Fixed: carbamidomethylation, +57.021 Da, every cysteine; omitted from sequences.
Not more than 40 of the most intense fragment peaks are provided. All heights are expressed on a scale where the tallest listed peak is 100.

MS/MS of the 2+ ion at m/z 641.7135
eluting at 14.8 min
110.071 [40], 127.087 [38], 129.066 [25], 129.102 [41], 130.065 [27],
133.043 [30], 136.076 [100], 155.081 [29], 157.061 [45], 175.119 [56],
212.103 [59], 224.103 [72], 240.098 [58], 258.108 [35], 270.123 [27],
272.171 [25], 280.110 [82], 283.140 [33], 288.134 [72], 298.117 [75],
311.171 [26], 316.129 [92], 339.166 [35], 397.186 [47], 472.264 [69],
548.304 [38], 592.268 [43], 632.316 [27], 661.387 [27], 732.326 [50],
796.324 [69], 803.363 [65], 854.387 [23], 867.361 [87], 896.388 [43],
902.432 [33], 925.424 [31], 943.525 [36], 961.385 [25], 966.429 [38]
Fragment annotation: 133.043 is a1, 280.110 is a2, 136.076 is Imm-Y
Candidate: CFCDYCKDD [tentative]
Observed mass: 1281.412 Da

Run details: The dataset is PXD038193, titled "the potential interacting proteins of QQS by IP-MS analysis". Sample origin: Arabidopsis thaliana. Proteolysis: trypsin. The fragmentation method was HCD, and the measurements were made on LTQ.